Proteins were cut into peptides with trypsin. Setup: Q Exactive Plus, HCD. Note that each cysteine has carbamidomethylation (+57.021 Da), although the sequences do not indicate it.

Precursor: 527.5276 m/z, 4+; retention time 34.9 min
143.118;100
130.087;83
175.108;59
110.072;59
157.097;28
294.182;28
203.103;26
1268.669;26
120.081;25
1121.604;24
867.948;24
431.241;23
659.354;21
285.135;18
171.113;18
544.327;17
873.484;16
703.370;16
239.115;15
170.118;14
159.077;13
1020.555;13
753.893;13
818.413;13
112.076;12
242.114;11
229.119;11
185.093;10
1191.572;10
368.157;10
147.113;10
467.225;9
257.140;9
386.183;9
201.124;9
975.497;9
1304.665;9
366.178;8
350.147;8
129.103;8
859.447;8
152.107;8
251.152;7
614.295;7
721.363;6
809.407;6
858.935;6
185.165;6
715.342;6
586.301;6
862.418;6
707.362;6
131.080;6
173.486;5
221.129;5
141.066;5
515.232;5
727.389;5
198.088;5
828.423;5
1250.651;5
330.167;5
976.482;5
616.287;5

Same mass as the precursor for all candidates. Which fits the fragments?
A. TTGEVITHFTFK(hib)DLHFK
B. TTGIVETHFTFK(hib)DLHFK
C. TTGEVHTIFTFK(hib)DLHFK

Answer: B

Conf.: 0.90
Peak labels: [(110.072, "imm. H"), (120.081, "imm. F"), (129.103, "y1-18"), (130.087, "y1-17"), (131.080, "int. TG-28"), (141.066, "int. TG-18"), (143.118, "int. GI-28"), (147.113, "y1"), (159.077, "int. TG"), (171.113, "int. GI"), (175.108, "a2"), (185.093, "b2-18"), (201.124, "int. VE-28"), (203.103, "b2"), (229.119, "int. VE"), (239.115, "int. TH"), (242.114, "b3-18"), (251.152, "int. LH"), (257.140, "int. HF-28"), (285.135, "int. HF"), (294.182, "y2"), (330.167, "int. K(hib)D"), (350.147, "int. ETH-18"), (366.178, "int. DLH"), (368.157, "int. ETH"), (386.183, "int. THF"), (431.241, "y3"), (467.225, "int. VETH"), (544.327, "y4"), (659.354, "y5"), (703.370, "y10^2"), (753.893, "y11^2"), (809.407, "y12-18^2"), (818.413, "y12^2"), (858.935, "y13-18^2"), (867.948, "y13^2"), (873.484, "y6"), (1020.555, "y7"), (1121.604, "y8"), (1250.651, "y9-18"), (1268.669, "y9")]